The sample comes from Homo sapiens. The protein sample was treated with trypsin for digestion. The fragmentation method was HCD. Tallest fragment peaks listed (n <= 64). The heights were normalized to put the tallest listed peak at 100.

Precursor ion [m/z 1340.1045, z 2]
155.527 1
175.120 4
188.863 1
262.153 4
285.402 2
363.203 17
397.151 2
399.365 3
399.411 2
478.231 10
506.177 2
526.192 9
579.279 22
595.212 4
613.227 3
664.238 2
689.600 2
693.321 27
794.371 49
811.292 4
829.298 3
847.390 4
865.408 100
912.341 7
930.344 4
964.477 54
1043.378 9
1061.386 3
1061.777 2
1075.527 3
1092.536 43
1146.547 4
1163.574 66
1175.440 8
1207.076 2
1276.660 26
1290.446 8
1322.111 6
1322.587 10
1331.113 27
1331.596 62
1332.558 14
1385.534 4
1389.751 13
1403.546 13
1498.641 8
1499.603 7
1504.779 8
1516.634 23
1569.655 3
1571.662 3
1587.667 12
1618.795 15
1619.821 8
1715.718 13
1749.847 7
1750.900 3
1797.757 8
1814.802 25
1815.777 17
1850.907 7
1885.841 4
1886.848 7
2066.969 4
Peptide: NH(ox)EESSETMNDLLAQVATNTDTSR - high, 99%
Modifications: oxidation on H2; Theoretical neutral mass: 2678.1726 Da; Explained intensity: 89%; Protein match: AP-1 complex subunit gamma-like 2 (AP1G2, O75843); Protein positions: 260-283; Organism: Homo sapiens
Fragment assignments:
175.12  y1
262.15  y2
363.20  y3
478.23  y4
579.28  y5
693.32  y6
794.37  y7
865.41  y8
964.48  y9
1092.54  y10
1163.57  y11
1276.66  y12
1389.75  y13
1504.78  y14
1618.80  y15
1749.85  y16
1850.91  y17
2066.97  y19
397.15  b3
526.19  b4
613.23  b5
829.30  b7
930.34  b8
1061.39  b9
1175.44  b10
1403.55  b12
1516.63  b13
1587.67  b14
1715.72  b15
1814.80  b16
1885.84  b17
847.39  y8-H2O
1146.55  y11-NH3
595.21  b5-H2O
811.29  b7-H2O
912.34  b8-H2O
1043.38  b9-H2O
1385.53  b12-H2O
1498.64  b13-H2O
1499.60  b13-NH3
1569.66  b14-H2O
1797.76  b16-NH3
1331.11  prec-H2O^2
1331.60  prec-NH3^2
1886.85  b17 isotope